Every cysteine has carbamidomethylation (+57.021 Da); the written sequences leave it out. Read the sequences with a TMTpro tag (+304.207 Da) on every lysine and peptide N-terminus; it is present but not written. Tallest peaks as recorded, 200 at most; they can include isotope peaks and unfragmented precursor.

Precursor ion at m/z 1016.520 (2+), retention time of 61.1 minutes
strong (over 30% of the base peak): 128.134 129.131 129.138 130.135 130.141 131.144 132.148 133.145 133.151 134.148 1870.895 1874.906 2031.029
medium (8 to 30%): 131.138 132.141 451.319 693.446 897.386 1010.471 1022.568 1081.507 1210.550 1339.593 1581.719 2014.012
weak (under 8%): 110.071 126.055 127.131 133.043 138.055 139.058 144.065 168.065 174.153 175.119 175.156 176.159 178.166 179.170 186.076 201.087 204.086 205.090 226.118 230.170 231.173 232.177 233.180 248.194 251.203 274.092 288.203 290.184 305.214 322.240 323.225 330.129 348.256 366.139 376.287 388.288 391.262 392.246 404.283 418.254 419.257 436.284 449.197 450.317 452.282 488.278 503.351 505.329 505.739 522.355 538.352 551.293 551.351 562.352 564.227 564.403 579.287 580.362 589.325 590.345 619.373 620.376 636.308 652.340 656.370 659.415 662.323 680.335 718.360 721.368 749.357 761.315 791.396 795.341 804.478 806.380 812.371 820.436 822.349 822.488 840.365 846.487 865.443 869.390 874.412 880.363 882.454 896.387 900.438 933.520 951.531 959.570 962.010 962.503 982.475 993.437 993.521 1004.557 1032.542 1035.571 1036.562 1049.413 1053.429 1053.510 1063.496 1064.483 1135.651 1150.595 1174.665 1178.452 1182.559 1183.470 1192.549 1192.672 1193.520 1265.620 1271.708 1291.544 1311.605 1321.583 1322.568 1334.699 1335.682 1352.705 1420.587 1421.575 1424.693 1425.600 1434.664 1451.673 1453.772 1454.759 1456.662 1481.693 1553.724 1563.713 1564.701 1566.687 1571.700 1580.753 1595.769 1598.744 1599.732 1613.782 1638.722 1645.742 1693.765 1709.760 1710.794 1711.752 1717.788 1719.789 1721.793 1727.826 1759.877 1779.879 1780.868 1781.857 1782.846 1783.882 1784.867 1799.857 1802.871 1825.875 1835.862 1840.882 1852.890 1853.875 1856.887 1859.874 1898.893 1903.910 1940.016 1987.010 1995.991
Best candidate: NCTCGLAEELEK
Confidence in the match: 99%
Elemental formula: C72[13C]14H144N18[15N]4O29S2 | Theoretical neutral mass: 2031.0262 Da | Matched intensity: 67% | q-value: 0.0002 | Species: Rattus norvegicus | Observed mass: 2031.025 Da | Order not shown by the fragments: none
Ions assigned:
127.131 tag reporter
128.134 tag reporter
129.131 tag reporter
129.138 tag reporter
130.135 tag reporter
130.141 tag reporter
131.138 tag reporter
131.144 tag reporter
132.141 tag reporter
132.148 tag reporter
133.043 imm C(cam)
133.145 tag reporter
133.151 tag reporter
134.148 tag reporter
305.214 whole tag
330.129 int AEE
391.262 a1+
419.257 b1+
451.319 y1+
551.293 a2+
562.352 y2-H2O+
579.287 b2+
580.362 y2+
652.340 a3+
662.323 b3-H2O+
680.335 b3+
693.446 y3+
804.478 y4-H2O+
812.371 a4+
822.349 b4-H2O+
822.488 y4+
840.365 b4+
869.390 a5+
880.363 b5-NH3+
897.386 b5+
933.520 y5-H2O+
951.531 y5+
982.475 a6+
993.437 b6-NH3+
1004.557 y6-H2O+
1010.471 b6+
1022.568 y6+
1053.510 a7+
1063.496 b7-H2O+
1064.483 b7-NH3+
1081.507 b7+
1135.651 y7+
1174.665 y8-H2O+
1182.559 a8+
1192.549 b8-H2O+
1192.672 y8+
1193.520 b8-NH3+
1210.550 b8+
1311.605 a9+
1321.583 b9-H2O+
1322.568 b9-NH3+
1334.699 y9-H2O+
1335.682 y9-NH3+
1339.593 b9+
1352.705 y9+
1434.664 b10-H2O+
1553.724 a11+
1563.713 b11-H2O+
1581.719 b11+
1595.769 y11-H2O+
1613.782 y11+

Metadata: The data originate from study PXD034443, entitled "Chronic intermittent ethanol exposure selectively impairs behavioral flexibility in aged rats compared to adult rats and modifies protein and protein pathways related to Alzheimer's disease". Sample species: Rattus norvegicus. Sample details: material: hippocampus; time: aged (70 weeks old at start); tmt mix: ethanol gavage and water gavage rats; fraction: 17. Proteolysis: trypsin. MS used: Q Exactive HF.